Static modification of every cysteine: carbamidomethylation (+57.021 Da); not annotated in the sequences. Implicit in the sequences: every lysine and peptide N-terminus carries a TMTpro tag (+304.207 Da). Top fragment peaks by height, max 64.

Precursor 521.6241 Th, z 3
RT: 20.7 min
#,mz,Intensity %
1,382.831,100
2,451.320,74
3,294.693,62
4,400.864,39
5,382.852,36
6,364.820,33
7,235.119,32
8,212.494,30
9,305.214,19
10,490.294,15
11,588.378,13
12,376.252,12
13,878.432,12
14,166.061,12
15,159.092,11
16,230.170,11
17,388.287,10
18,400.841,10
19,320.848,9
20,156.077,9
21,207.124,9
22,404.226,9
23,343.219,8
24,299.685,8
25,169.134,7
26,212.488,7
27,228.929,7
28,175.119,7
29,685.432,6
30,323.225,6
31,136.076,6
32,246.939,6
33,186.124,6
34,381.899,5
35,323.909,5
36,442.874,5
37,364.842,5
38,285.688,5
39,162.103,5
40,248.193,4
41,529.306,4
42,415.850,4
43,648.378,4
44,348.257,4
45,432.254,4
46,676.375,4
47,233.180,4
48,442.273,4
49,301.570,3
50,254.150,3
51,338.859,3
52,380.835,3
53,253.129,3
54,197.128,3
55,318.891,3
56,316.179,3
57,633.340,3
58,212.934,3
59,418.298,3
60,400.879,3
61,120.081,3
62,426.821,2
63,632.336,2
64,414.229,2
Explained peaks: y1 +K (451.320) | y2 +H (588.378) | y2^2+ (294.693) | y3 +P (685.432) | y3^2+ (343.219) | b1 +A (376.252) | b2 +N (490.294) | b3 +W (676.375) | b5 +SD (878.432) | a1 (348.257) | a3 (648.378) | immonium W (159.092) | tag ion (305.214)
Proposed sequence: ANWSDPHK (0.95)
Modified residues: only the fixed ones; Elemental formula: C58[13C]14H109N15[15N]4O19; Theoretical neutral mass: 1561.8498 Da; Backbone bonds with an ion: 6 of 7; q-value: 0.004; Protein: L-xylulose reductase (Dcxr, Q920P0); Position in protein: 189-196; Taxon: Rattus norvegicus

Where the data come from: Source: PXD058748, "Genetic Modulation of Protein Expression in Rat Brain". The origin of the sample is Rattus norvegicus. Experimental condition: material: whole brain. Protease used: trypsin. Precursors were fragmented using HCD; instrument: Orbitrap Fusion.